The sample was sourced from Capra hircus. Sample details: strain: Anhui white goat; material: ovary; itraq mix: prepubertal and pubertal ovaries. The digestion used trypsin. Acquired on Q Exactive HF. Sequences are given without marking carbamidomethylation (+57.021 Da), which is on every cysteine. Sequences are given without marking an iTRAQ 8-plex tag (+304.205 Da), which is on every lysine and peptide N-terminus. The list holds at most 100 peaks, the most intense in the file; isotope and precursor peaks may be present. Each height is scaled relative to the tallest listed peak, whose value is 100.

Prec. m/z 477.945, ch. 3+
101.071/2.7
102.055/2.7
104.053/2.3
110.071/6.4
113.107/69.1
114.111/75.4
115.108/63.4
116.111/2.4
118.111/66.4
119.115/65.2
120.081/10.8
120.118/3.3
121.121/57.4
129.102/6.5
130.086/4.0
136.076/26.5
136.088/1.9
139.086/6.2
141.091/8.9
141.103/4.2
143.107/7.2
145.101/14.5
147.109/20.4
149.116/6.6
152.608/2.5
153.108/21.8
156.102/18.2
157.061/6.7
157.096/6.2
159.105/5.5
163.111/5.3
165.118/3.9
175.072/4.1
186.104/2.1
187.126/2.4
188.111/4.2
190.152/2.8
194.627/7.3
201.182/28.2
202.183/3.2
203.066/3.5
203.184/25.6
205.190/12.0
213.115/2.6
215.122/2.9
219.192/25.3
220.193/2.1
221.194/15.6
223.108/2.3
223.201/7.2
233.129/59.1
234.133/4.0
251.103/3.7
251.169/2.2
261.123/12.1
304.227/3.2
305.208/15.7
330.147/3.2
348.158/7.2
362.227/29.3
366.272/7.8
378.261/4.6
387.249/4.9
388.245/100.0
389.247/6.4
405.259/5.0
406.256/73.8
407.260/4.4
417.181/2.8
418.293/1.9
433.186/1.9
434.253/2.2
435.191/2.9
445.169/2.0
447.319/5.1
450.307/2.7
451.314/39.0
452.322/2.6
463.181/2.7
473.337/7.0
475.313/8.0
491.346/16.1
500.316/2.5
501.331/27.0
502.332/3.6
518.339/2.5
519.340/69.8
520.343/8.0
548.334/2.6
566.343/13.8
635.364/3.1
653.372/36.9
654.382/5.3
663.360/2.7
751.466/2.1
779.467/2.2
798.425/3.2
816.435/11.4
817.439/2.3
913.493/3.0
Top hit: TIPYSDK (confident)
Mods: only the fixed ones | Formula: C51[13C]14H106N14[15N]2O19 | Calculated mass: 1430.8231 Da | Intensity explained: 55% | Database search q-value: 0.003
Marked peaks: 113.107 reporter ion, 114.111 reporter ion, 115.108 reporter ion, 116.111 reporter ion, 118.111 reporter ion, 119.115 reporter ion, 120.118 reporter ion, 121.121 reporter ion, 136.076 immonium Y, 378.261 a1, 406.256 b1, 407.260 b1 isotope, 451.314 y1, 452.322 y1 isotope, 463.181 internal PYSD, 491.346 a2, 501.331 b2-H2O, 502.332 b2-H2O isotope, 519.340 b2, 520.343 b2 isotope, 548.334 y2-H2O, 566.343 y2, 635.364 y3-H2O, 653.372 y3, 654.382 y3 isotope, 751.466 a4, 779.467 b4, 798.425 y4-H2O, 816.435 y4, 817.439 y4 isotope, 913.493 y5